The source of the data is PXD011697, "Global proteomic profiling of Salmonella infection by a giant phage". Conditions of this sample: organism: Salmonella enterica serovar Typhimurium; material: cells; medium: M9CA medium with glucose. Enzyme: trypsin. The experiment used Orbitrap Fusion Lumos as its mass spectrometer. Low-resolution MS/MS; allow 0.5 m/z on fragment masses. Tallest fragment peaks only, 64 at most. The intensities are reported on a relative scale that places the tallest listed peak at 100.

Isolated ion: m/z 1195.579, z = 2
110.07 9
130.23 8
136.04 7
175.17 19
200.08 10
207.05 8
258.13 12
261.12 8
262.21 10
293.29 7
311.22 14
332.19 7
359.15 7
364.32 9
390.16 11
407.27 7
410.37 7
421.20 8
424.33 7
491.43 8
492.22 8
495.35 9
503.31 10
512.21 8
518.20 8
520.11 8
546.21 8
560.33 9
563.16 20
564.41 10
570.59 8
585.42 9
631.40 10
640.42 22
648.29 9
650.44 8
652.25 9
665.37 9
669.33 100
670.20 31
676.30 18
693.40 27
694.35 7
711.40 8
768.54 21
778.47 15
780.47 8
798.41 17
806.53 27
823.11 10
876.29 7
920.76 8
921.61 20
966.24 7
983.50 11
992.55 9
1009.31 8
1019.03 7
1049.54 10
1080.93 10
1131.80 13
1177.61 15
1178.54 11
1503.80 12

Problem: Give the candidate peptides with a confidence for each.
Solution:
1. AYEQAIM[+15.9949]PVQM[+15.9949]ISQVPYFSR (99%)

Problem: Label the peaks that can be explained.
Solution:
136.04	Y immonium
175.17	y(1)+
207.05	a(2)+
262.21	y(2)+
364.32	b(3)+
492.22	b(4)+
546.21	b(5)-NH3+
563.16	b(5)+
648.29	a(6)+
652.25	y(5)-NH3+
669.33	y(5)+
670.20	y(5)+ M+1
676.30	b(6)+
768.54	y(6)+
806.53	b(7)-NH3+
823.11	b(7)+
983.50	y(8)+

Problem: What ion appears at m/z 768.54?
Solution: m/z 768.54 is assigned as y(6)+, that is, the last 6 residues (VPYFSR), charge 1+.

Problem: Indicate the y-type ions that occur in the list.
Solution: y1, y2, y5, y6 and y8.

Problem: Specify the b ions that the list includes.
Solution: b3, b4, b5, b6 and b7.

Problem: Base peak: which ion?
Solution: At m/z 669.33: y(5)+, corresponding to the last 5 residues (PYFSR), charge 1+.